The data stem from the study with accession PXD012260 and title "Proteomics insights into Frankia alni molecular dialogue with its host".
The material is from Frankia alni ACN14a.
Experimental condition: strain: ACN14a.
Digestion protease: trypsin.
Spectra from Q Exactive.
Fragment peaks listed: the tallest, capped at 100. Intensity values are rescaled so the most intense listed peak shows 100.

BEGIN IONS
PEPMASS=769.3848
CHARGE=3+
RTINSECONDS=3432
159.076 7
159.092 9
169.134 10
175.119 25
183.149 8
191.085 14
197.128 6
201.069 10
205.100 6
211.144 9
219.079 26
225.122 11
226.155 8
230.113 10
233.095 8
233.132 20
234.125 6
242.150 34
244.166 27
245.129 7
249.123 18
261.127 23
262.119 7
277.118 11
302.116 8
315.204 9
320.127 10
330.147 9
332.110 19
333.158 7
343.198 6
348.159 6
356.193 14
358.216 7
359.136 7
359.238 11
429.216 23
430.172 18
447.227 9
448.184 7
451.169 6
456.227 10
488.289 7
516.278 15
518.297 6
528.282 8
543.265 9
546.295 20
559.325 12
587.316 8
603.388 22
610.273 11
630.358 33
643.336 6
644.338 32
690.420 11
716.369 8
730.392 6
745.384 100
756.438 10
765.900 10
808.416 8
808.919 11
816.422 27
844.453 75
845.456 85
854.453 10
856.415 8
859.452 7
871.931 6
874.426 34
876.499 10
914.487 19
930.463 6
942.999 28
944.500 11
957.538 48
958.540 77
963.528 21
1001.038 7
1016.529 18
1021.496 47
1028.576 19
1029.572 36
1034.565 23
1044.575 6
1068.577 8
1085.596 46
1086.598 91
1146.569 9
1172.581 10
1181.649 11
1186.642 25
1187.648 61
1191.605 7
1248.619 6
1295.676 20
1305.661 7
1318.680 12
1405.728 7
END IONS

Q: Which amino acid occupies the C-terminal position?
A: K, lysine.

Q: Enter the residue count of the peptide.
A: Peptide length = 24 residues.

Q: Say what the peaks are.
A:
ion	m/z
y(2)	244.166
y(3)	315.204
y(6)	516.278
y(7)	587.316
y(8)	644.338
y(9)	745.384
y(10)	874.426
y(11)	1021.496
y(13)	1191.605
y(14)	1248.619
y(20)(2+)	930.463
b(2)	261.127
b(3)	348.159
b(4)	447.227
b(5)	546.295
b(7)	756.438
b(12)	1172.581
y(2)-18	226.155
y(10)-18	856.415
y(19)-18(2+)	871.931
b(2)-64	197.128
b(3)-18	330.147
b(4)-18	429.216
b(5)-18	528.282
a(2)	233.132
a(5)	518.297
internal-TGA	230.113
internal-PLMN	456.227

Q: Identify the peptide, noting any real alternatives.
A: {"M(ox)LSVVPLMNGGGLFETGAGGSAPK": "high, 90%"}
Likely also present: IQNFASWSPFLVK/2 at m/z 768.92, with b(2) 242.150, b(3) 356.193, y(5) 603.388, y(6) 690.420, y(7) 876.499, y(8) 963.528, y(9) 1034.565, y(11) 1295.676